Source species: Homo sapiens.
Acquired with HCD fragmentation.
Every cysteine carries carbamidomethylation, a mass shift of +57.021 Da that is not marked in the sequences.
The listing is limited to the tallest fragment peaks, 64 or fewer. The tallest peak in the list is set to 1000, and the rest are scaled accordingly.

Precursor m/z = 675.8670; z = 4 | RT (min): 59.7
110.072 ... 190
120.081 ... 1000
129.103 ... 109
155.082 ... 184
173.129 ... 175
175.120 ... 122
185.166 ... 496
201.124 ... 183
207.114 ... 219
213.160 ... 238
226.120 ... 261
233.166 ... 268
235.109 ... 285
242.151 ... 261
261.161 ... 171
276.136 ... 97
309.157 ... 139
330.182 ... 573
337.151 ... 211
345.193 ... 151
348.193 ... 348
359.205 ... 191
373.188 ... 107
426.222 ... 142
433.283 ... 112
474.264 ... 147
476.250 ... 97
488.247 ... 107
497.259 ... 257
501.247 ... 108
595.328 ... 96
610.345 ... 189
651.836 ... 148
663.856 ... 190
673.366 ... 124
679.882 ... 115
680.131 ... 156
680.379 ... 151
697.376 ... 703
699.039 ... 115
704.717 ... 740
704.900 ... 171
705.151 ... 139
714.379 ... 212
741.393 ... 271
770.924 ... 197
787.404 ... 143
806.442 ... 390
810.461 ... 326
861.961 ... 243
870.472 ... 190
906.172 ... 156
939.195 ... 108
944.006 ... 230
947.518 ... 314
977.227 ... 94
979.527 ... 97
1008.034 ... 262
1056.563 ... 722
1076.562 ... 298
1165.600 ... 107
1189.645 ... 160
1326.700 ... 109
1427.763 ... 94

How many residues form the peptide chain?
24 amino acid residues.

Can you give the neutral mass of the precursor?
2699.439 Da, found by subtracting 1.00728 from the m/z and multiplying the difference by 4.

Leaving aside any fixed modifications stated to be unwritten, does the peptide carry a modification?
No.

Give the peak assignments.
{"175.12": "y1", "426.22": "y3", "497.26": "y4", "610.35": "y5", "697.38": "y6", "810.46": "y7", "947.52": "y8", "474.26": "y8²⁺", "1076.56": "y9", "1189.65": "y10", "595.33": "y10²⁺", "1326.70": "y11", "663.86": "y11²⁺", "1427.76": "y12", "714.38": "y12²⁺", "770.92": "y13²⁺", "806.44": "y14²⁺", "870.47": "y15²⁺", "944.01": "y16²⁺", "979.53": "y17²⁺", "1008.03": "y18²⁺", "1056.56": "y19²⁺", "704.72": "y19³⁺", "201.12": "b2", "348.19": "b3", "861.96": "y15-NH3²⁺", "330.18": "b3-H2O", "173.13": "a2", "155.08": "int(PG)", "207.11": "int(SF-CO)", "226.12": "int(QP)", "233.17": "int(FL-CO)", "235.11": "int(SF)", "242.15": "int(LQ)", "261.16": "int(FL)", "276.14": "int(FQ)", "373.19": "int(PGAF)", "476.25": "int(SFLQ)", "501.25": "int(PGAFQ)", "110.07": "imm. H", "120.08": "imm. F"}

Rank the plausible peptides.
ISFLQPGAFQALTHLEHLSLAHNR (99%)